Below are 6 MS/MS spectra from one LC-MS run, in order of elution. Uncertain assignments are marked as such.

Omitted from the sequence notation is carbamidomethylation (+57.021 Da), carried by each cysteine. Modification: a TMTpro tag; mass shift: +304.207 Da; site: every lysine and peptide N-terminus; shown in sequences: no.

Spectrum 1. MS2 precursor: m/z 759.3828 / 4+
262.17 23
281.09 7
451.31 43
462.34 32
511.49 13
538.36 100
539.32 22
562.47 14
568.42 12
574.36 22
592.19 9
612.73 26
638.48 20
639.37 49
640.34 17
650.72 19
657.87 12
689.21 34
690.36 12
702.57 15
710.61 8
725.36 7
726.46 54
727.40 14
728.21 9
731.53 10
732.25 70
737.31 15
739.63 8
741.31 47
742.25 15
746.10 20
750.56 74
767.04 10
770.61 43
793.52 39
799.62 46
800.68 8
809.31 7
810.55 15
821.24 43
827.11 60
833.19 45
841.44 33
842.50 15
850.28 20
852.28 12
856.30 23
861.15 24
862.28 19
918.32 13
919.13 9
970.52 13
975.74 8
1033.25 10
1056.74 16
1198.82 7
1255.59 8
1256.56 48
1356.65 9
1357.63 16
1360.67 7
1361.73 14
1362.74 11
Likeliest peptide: AKDSHQQESTN[Deamidated]NDEDSTSK
Conf.: weak
Other contenders: AKDSHQQESTNN[Deamidated]DEDSTSK (very weak)
Matched peaks (first sequence): 451.31 [y1+] | 462.34 [b3++] | 538.36 [y2+] | 539.32 [y2+ 13C] | 574.36 [b5++ or b10+++] | 612.73 [b11+++] | 638.48 [b6++] | 639.37 [y3+] | 640.34 [y3+ 13C] | 650.72 [b12+++] | 657.87 [y9++] | 689.21 [b13+++] | 702.57 [b7++] | 726.46 [y4+] | 727.40 [y4+ 13C] | 732.25 [b14+++] | 767.04 [b8++] | 770.61 [b15+++] | 799.62 [b16+++] | 810.55 [b9++] | 833.19 [b17+++] | 841.44 [y5+] | 842.50 [y5+ 13C] | 861.15 [b10++] | 918.32 [b11++] | 970.52 [y6+] | 975.74 [b12++] | 1033.25 [b13++] | 1056.74 [y16++] | 1198.82 [b16++]

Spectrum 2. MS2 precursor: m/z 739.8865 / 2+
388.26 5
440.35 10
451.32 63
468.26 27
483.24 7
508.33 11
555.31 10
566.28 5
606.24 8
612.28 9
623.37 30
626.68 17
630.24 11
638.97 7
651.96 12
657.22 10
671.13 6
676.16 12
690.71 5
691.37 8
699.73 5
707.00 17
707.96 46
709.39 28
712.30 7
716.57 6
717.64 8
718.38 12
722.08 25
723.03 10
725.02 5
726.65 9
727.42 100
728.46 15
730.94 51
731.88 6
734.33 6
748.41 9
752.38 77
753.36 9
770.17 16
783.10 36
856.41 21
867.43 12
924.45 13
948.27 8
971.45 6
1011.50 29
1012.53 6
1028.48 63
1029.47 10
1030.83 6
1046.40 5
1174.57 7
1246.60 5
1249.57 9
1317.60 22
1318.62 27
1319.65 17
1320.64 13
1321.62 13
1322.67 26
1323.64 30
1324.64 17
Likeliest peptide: YSGN[Deamidated]EGDK
Conf.: very strong
Matched peaks: 440.35 [a1+] | 451.32 [y1+] | 468.26 [b1+] | 555.31 [b2+] | 566.28 [y2+] | 612.28 [b3+] | 623.37 [y3+] | 709.39 [b4-H2O+] | 727.42 [b4+] | 728.46 [b4+ 13C] | 730.94 [precursor-H2O++] | 734.33 [y4-H2O+] | 752.38 [y4+] | 753.36 [y4+ 13C] | 856.41 [b5+] | 867.43 [y5+] | 924.45 [y6+] | 1011.50 [y7+] | 1012.53 [y7+ 13C] | 1028.48 [b7+] | 1029.47 [b7+ 13C]

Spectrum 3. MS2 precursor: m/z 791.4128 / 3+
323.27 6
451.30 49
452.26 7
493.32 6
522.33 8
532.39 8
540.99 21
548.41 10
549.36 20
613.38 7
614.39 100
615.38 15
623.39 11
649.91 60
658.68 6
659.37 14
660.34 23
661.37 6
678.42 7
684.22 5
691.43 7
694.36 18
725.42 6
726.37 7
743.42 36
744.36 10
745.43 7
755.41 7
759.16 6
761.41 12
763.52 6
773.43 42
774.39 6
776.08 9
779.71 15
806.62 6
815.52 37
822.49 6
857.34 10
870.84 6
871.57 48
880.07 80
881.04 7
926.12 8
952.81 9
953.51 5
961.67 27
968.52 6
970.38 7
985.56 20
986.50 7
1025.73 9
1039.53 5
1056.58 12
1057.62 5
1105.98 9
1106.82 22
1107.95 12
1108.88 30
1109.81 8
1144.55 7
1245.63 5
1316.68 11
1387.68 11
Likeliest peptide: NIQEPEETAANQEYK
Conf.: very strong
Matched peaks: 451.30 [y1+] | 452.26 [y1+ 13C] | 493.32 [y5++] | 532.39 [b2+] | 614.39 [y2+] | 615.38 [y2+ 13C] | 623.39 [b8++] | 649.91 [b9-H2O++] | 660.34 [b3+] | 661.37 [b3+ 13C] | 694.36 [b10++] | 725.42 [y3-H2O+] | 726.37 [y3-NH3+] | 743.42 [y3+] | 744.36 [y3+ 13C] | 761.41 [a4+] | 815.52 [b12++] | 857.34 [y12++] | 871.57 [y4+] | 880.07 [b13++] | 961.67 [b14++] | 985.56 [y5+] | 986.50 [y5+ 13C] | 1039.53 [y6-NH3+] | 1056.58 [y6+] | 1057.62 [y6+ 13C] | 1144.55 [b7+] | 1245.63 [b8+] | 1316.68 [b9+] | 1387.68 [b10+]

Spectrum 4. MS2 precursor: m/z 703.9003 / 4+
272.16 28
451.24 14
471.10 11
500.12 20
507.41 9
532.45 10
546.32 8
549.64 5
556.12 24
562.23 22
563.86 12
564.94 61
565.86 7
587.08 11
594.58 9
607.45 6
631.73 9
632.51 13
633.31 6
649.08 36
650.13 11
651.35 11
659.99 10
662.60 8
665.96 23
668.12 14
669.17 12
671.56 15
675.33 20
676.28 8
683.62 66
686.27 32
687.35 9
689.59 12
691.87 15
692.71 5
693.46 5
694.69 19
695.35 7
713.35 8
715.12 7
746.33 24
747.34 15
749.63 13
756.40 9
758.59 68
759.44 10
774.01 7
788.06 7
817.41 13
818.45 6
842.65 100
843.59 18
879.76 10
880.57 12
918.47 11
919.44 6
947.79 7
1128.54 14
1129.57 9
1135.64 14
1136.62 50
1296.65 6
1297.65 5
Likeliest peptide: KYLLSQSSPAPLTAAEEELR selected as M+1
Conf.: very strong
Matched peaks: 507.41 [b3++] | 546.32 [y4+] | 563.86 [b4++] | 564.94 [y10++] | 607.45 [b5++] | 649.08 [y12++] | 671.56 [b6++] | 675.33 [y5+] | 676.28 [y5+ 13C] | 683.62 [y13-H2O++] | 715.12 [b7++] | 746.33 [y6+] | 758.59 [b8++] | 817.41 [y7+] | 818.45 [y7+ 13C] | 842.65 [b10++] | 918.47 [y8+] | 919.44 [y8+ 13C] | 1128.54 [y10+] | 1129.57 [y10+ 13C] | 1296.65 [y12+] | 1297.65 [y12+ 13C]

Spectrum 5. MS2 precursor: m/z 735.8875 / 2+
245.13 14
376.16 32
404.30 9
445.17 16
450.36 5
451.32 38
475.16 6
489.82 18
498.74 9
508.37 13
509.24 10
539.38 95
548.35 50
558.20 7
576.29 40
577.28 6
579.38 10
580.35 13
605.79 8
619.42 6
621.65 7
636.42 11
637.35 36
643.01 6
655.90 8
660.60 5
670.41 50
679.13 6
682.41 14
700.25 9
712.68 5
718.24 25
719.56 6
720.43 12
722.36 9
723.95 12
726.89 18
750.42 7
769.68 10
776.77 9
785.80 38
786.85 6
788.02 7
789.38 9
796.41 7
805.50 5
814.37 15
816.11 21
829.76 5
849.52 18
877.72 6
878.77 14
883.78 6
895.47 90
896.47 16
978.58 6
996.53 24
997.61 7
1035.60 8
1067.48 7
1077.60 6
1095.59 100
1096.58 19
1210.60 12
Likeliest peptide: VDYGGVTVDEL
Conf.: very strong
Matched peaks: 376.16 [y3+] | 404.30 [b1+] | 475.16 [y4+] | 558.20 [y5-H2O+] | 576.29 [y5+] | 577.28 [y5+ 13C] | 682.41 [b3+] | 722.36 [b4-NH3+] | 726.89 [precursor-H2O++] | 789.38 [y8+] | 796.41 [b5+] | 895.47 [b6+] | 896.47 [b6+ 13C] | 978.58 [b7-H2O+] | 996.53 [b7+] | 997.61 [b7+ 13C] | 1067.48 [y10+] | 1077.60 [b8-H2O+] | 1095.59 [b8+] | 1096.58 [b8+ 13C] | 1210.60 [b9+]

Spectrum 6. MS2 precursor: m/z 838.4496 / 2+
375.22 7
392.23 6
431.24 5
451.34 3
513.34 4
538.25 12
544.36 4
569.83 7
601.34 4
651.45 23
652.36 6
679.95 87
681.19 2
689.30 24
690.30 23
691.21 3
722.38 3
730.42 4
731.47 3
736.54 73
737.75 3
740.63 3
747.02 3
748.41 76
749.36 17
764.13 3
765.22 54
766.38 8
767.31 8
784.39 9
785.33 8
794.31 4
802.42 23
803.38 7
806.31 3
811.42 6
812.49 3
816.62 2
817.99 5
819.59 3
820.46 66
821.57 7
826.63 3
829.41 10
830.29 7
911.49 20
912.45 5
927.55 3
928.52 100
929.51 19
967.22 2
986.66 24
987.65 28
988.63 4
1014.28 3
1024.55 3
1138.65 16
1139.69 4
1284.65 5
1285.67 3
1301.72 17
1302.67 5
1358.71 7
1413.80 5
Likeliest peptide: SPYLYPLYGLGE
Conf.: very strong
Matched peaks: 375.22 [y4+] | 392.23 [b1+] | 538.25 [y5+] | 651.45 [y6+] | 652.36 [b3+] | 730.42 [y7-H2O+] | 748.41 [y7+] | 749.36 [y7+ 13C] | 829.41 [precursor-H2O++] | 911.49 [y8+] | 912.45 [y8+ 13C] | 928.52 [b5+] | 929.51 [b5+ 13C] | 1024.55 [y9+] | 1138.65 [b7+] | 1139.69 [b7+ 13C] | 1284.65 [y11+] | 1285.67 [y11+ 13C] | 1301.72 [b8+] | 1302.67 [b8+ 13C] | 1358.71 [b9+]

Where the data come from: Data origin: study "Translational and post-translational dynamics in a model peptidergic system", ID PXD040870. Sample origin: Rattus norvegicus. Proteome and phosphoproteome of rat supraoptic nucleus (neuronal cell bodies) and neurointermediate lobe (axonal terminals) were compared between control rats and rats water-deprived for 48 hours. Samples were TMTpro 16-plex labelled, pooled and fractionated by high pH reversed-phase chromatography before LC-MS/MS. The sample: strain: Sprague Dawley; material: supraoptic nucleus (neuronal cell bodies); group: treatments mixed within TMT plex: control and 48 h water deprivation; fraction: 12. Digestion protease: trypsin. Precursors were fragmented using CID; instrument: Orbitrap Fusion Lumos. Low-resolution MS/MS; allow 0.5 m/z on fragment masses.